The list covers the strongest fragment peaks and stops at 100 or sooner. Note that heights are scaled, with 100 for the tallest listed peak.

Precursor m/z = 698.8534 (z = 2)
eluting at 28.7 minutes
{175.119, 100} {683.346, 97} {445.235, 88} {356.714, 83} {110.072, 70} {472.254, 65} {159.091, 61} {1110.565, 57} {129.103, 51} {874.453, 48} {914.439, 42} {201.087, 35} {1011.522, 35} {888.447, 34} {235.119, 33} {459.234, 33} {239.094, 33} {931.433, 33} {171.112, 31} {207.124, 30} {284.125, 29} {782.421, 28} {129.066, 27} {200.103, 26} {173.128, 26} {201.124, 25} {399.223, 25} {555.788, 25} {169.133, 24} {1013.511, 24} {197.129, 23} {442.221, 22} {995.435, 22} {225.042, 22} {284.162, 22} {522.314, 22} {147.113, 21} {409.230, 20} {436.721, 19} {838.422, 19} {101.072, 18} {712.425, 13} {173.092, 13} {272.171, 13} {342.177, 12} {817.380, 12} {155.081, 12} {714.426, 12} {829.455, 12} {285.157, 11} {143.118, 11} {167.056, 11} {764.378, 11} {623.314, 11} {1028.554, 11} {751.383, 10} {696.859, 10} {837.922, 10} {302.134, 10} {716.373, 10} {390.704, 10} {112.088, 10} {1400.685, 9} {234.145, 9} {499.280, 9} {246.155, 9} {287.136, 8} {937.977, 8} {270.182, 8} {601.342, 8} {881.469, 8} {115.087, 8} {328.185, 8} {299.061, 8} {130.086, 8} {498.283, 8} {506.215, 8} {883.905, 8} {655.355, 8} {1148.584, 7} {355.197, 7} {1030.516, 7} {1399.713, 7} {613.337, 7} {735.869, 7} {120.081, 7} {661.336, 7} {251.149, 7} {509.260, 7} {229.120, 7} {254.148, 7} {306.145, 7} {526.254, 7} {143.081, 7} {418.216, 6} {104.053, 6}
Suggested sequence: GAASPVYNDLPHR
Estimated confidence: secure
PTMs: none; Chemical formula: C61H93N19O19; Precursor mass error: +2.0 ppm; Explained intensity: 24%; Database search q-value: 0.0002; Protein match: Transferase (Partial match) (FRAAL2254, Q0RNI5); Position in protein: 53-65; Taxon: Frankia alni; Neutral mass: 1395.692 Da; Order taken from the database: G1-A2, N8-D9, P11-H12
Ion assignments: a2 = 101.072 | imm. H = 110.072 | imm. R-NH3 = 112.088 | b2 = 129.066 | y1 = 175.119 | b3 = 200.103 | internal SPV = 284.162 | b4 = 287.136 | internal ASPV = 355.197 | y3 = 409.230 | y4 = 522.314 | y9++ = 555.788 | y12-H2O++ = 661.336 | y6 = 751.383 | y7 = 914.439 | y8 = 1013.511 | y9 = 1110.565
Probably mixed in: AVVEVADGGGRLPR, 2+, precursor 698.39. Ions: b2 = 171.112 | b3 = 270.182 | y2 = 272.171 | b4 = 399.223 | y7 = 712.425 | b11 = 1011.522

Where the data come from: Biological source: Frankia alni ACN14a. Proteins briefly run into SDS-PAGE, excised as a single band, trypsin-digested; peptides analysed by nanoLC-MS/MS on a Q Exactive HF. Sample details: strain: ACN14a. The proteins had been digested by trypsin.